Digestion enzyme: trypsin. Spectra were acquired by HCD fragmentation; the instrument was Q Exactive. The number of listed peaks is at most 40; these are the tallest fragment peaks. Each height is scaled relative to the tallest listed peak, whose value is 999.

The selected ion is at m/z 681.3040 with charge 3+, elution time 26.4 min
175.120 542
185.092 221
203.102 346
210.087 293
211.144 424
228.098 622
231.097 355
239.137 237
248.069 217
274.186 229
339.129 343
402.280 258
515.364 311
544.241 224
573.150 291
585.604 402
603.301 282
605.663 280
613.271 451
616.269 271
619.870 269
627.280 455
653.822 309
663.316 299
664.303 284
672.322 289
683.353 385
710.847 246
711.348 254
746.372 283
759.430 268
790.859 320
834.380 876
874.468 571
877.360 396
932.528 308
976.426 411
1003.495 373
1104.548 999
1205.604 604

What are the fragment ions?
y1 at 175.12; int(TT-H2O) at 185.09; int(TT) at 203.10; b3-H2O at 228.10; int(TE) at 231.10; int(SC[Carbamidomethyl]) at 248.07; y2 at 274.19; y3 at 402.28; y4 at 515.36; y10++ at 603.30; y11++ at 653.82; y12++ at 710.85; y12++ iso1 at 711.35; y6 at 759.43; y13++ at 790.86; y14++ at 834.38; y7 at 874.47; y8 at 1003.50; y9 at 1104.55; y10 at 1205.60

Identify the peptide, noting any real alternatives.
GSTESC[Carbamidomethyl]NTTTEDEDLKVR (prob. 99%)

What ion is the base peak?
m/z 1104.548 is identified as y9, representing the last 9 residues (TEDEDLKVR), charge 1+.

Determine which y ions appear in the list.
y1, y2, y3, y4, y6, y7, y8, y9, y10, y11, y12, y13 and y14.

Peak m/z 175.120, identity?
It is y1 at m/z 175.120: the last residue (R), charge 1+.